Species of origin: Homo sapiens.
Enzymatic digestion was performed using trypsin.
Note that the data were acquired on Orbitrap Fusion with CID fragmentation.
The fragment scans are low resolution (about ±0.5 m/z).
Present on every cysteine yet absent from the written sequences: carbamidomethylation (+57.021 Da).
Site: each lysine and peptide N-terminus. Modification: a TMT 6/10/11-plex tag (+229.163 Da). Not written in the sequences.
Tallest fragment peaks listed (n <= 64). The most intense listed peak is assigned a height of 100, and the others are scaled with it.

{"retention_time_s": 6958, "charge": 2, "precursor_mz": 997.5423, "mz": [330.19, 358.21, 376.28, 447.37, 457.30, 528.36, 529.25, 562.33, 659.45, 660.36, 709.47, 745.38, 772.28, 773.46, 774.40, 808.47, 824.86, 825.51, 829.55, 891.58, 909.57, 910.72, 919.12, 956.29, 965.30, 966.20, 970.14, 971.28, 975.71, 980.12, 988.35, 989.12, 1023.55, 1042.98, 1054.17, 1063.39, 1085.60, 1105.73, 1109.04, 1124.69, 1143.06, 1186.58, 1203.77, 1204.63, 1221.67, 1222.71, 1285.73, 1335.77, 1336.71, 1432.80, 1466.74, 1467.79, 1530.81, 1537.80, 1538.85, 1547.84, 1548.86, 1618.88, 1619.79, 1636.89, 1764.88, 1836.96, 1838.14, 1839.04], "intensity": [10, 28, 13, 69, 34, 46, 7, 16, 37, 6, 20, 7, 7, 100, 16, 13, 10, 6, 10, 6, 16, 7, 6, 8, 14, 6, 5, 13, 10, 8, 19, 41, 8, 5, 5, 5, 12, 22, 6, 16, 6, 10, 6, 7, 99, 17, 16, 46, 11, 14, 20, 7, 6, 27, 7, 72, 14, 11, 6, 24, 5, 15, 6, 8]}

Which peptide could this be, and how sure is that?
1. QVAMNPTNTVFDAK, very high, 99%

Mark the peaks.
| m/z | ion |
|---|---|
| 376.28 | y1 |
| 447.37 | y2 |
| 562.33 | y3 |
| 709.47 | y4 |
| 808.47 | y5 |
| 909.57 | y6 |
| 1023.55 | y7 |
| 1124.69 | y8 |
| 1221.67 | y9 |
| 1335.77 | y10 |
| 1466.74 | y11 |
| 1537.80 | y12 |
| 1636.89 | y13 |
| 358.21 | b1 |
| 457.30 | b2 |
| 528.36 | b3 |
| 659.45 | b4 |
| 773.46 | b5 |
| 1085.60 | b8 |
| 1186.58 | b9 |
| 1285.73 | b10 |
| 1432.80 | b11 |
| 1547.84 | b12 |
| 1618.88 | b13 |
| 891.58 | y6-18 |
| 1203.77 | y9-18 |
| 1204.63 | y9-17 |
| 1530.81 | b12-17 |
| 330.19 | a1 |
| 745.38 | a5 |
| 988.35 | parent-18^2+ |
| 529.25 | b3 M+1 |
| 660.36 | b4 M+1 |
| 774.40 | b5 M+1 |
| 910.72 | y6 M+1 |
| 1222.71 | y9 M+1 |
| 1336.71 | y10 M+1 |
| 1467.79 | y11 M+1 |
| 1538.85 | y12 M+1 |
| 1548.86 | b12 M+1 |

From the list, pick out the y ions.
y1, y2, y3, y4, y5, y6, y7, y8, y9, y10, y11, y12 and y13.

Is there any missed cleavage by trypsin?
No site was missed.

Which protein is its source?
Heat shock cognate 71 kDa protein (HSPA8, P11142), residues 58 to 71.

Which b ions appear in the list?
b1, b2, b3, b4, b5, b8, b9, b10, b11, b12 and b13.